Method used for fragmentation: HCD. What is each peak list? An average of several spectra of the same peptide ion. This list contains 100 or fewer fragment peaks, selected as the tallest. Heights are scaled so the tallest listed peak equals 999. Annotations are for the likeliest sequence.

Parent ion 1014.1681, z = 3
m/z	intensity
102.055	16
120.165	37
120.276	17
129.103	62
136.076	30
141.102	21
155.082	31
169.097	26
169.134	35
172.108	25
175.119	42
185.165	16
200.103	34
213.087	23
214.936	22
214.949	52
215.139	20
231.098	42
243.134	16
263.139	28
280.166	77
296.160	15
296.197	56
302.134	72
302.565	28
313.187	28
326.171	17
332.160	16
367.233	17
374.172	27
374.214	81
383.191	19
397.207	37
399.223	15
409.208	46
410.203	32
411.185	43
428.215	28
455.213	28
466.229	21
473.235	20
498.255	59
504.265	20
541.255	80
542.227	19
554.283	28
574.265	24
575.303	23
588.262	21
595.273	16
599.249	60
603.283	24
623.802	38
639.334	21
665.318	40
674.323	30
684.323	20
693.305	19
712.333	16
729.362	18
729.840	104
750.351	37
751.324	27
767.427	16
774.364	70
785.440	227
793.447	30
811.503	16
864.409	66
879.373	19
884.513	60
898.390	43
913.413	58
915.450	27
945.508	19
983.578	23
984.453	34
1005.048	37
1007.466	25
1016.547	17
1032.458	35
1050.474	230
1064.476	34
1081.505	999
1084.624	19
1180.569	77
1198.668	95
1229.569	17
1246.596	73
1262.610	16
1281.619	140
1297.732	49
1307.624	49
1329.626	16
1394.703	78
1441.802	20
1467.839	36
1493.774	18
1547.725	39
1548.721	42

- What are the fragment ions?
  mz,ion
102.055,imm E
136.076,imm Y
141.102,internal-PA-CO
169.097,internal-PA
172.108,internal-AQ-CO
175.119,y1
200.103,internal-AQ
213.087,internal-TE-H2O
215.139,internal-IT
231.098,internal-TE
302.134,internal-TEA
326.171,internal-EPV
332.160,internal-PAY
374.214,y3
383.191,internal-GEPV
397.207,internal-LGEP
473.235,b4
498.255,internal-PVTEA
541.255,y9++
574.265,b10++
588.262,b5
603.283,y5
623.802,b11++
665.318,b12-H2O++
674.323,b12++
729.840,b13-H2O++
750.351,y6
751.324,b6
774.364,b14++
864.409,b7
913.413,y7
984.453,y8
1032.458,b9-H2O
1050.474,b9
1064.476,y9-NH3
1081.505,y9
1180.569,y10
1229.569,b11-NH3
1246.596,b11
1281.619,y11
1329.626,b12-H2O
1394.703,y12
1493.774,y13
1547.725,b14
1548.721,b14 M+1

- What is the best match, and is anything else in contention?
  * KT[+43.0058]AEDYLGEPVTEAVITVPAYFNDAQR (confidence 0.99)

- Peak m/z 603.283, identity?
  For m/z 603.283, the assignment is y5: the last 5 residues (NDAQR), charge 1+.

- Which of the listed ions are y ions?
  y1, y3, y5, y6, y7, y8, y9, y10, y11, y12 and y13.